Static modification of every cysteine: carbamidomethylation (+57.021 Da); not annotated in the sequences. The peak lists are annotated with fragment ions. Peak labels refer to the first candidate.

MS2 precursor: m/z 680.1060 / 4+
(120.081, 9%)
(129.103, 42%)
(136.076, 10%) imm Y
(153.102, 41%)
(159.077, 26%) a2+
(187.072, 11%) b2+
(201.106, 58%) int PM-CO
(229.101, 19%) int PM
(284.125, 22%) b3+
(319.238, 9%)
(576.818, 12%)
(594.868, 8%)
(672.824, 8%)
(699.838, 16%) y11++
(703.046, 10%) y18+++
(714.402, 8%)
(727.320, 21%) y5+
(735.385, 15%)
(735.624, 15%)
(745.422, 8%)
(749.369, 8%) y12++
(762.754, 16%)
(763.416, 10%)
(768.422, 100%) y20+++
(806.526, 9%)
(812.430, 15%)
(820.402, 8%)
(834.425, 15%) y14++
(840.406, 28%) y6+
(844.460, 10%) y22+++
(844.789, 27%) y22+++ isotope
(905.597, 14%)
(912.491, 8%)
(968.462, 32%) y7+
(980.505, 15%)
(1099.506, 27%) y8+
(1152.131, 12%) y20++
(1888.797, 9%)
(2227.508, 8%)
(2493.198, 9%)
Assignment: DAPMPVGRLIGLVGNKMQICTQRY
Estimated probability: 0.90
Other possibilities: nothing close
Elemental formula: C117H197N35O33S3
Calculated mass: 2716.3975 Da
Matched intensity: 60%
Bonds covered: 11 of 23
Observed mass: 2716.395 Da

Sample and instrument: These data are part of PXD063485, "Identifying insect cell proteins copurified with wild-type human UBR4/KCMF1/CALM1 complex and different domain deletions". The sample is from Trichoplusia ni. Digest: Asp-N. Fragmentation was carried out by HCD, with Orbitrap Exploris 480 as the instrument.